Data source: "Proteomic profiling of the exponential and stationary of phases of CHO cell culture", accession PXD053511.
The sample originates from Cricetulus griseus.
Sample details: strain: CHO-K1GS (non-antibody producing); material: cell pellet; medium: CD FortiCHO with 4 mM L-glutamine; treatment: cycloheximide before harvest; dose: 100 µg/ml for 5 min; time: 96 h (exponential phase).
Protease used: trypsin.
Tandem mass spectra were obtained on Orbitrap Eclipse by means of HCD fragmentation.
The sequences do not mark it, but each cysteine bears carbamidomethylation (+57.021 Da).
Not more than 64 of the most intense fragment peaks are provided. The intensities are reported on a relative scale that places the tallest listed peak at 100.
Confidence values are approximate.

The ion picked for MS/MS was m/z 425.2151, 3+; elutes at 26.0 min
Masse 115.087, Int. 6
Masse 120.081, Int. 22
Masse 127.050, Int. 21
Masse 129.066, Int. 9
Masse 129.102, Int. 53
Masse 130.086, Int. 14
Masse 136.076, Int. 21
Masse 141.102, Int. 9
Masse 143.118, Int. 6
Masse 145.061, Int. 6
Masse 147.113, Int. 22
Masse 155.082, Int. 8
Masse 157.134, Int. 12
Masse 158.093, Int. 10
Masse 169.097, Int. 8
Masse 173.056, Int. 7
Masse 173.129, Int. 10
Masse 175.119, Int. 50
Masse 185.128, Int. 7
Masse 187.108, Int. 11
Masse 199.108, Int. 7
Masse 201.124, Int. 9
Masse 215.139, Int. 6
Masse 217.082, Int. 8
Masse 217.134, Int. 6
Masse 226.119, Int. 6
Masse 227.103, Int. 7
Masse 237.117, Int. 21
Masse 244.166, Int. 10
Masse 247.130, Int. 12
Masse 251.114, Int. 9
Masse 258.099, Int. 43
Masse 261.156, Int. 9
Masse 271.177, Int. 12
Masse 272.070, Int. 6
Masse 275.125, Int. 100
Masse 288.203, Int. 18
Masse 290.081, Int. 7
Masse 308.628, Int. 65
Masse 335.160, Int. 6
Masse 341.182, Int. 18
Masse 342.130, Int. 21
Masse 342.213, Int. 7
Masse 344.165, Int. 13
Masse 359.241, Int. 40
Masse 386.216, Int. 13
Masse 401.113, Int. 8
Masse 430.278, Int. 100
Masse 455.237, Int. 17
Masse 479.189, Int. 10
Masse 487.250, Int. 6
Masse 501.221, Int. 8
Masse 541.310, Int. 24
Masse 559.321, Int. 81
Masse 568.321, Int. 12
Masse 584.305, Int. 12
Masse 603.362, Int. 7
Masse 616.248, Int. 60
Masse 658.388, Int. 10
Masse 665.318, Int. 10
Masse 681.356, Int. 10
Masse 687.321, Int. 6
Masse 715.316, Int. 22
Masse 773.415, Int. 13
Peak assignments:
157.13: internal AL-CO
158.09: y1-NH3+
175.12: y1+
185.13: internal AL
199.11: internal PE-CO
227.10: internal PE
247.13: a2+
251.11: b4++
271.18: y2-NH3+
275.13: b2+
288.20: y2+
308.63: b5++
342.13: internal PED
342.21: y3-NH3+
359.24: y3+
430.28: y4+
479.19: internal HPED
501.22: b4+
541.31: y5-H2O+
559.32: y5+
616.25: b5+
658.39: y6+
687.32: a6+
715.32: b6+
773.42: y7+
Peptide: HHPEDVEAALR
Estimated probability: 0.99
Could also be: none close
PTMs: none
Formula: C54H84N18O18
Theoretical neutral mass: 1272.6211 Da
Intensity explained: 59%
Bonds covered: 8 of 10
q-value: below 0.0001
From protein: Aldo-keto reductase family 1 member A1 (AKR1A1, O70473)
Protein positions: 85-95
Observed mass: 1272.623 Da
Order taken from the database: P3-E4